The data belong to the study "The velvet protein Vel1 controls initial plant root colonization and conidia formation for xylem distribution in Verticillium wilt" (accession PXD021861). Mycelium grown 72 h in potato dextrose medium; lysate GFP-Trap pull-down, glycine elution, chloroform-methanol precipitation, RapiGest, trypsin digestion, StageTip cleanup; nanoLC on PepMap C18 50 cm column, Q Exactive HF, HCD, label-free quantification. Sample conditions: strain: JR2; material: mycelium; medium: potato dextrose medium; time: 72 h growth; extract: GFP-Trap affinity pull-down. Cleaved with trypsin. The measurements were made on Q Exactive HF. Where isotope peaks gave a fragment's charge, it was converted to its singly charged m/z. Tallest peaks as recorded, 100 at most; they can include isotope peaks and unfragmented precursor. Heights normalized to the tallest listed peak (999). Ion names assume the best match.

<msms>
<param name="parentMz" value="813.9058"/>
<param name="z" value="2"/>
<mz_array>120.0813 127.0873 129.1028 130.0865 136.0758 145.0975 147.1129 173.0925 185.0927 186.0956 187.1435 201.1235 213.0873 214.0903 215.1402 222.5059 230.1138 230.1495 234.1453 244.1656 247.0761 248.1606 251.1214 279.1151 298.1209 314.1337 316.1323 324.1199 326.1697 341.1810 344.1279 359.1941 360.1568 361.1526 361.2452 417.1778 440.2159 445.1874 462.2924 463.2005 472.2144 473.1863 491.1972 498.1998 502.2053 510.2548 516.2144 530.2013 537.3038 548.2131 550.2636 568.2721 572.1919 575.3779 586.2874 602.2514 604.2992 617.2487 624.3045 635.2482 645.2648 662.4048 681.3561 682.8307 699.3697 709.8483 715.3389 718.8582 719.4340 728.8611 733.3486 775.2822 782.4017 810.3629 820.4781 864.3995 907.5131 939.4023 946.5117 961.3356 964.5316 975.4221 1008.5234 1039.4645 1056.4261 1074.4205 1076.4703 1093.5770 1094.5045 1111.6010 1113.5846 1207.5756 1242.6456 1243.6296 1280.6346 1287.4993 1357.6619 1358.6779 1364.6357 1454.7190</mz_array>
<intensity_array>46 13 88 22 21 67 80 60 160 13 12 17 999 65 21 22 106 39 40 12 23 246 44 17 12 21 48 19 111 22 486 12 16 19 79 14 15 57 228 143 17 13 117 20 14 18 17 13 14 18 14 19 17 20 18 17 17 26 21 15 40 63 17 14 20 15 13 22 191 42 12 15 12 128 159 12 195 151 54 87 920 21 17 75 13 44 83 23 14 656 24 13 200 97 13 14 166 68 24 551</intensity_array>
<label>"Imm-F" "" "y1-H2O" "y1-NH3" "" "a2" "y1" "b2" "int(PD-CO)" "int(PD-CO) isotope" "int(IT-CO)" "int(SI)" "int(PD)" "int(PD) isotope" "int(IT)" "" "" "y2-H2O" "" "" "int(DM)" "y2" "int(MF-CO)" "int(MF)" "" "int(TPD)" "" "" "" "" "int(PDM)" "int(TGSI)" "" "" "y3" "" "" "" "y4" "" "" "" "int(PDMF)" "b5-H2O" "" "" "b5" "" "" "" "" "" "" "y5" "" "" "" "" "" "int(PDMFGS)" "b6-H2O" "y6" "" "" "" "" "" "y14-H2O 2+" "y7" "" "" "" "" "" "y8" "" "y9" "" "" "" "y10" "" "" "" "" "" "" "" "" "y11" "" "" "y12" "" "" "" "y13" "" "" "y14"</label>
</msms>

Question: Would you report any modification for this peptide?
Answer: No modification to report.

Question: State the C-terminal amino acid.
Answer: Lysine [K].

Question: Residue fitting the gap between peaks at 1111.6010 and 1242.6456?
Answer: The two peaks differ by 131.0446; this matches methionine (M), residue mass 131.0405.

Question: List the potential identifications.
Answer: ATPDMFGSTGSITITK (99%)

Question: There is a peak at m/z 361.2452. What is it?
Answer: The peak at m/z 361.2452 belongs to y3, i.e. the last 3 residues (ITK), charge 1+.

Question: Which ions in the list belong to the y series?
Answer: y1, y2, y3, y4, y5, y6, y7, y8, y9, y10, y11, y12, y13 and y14.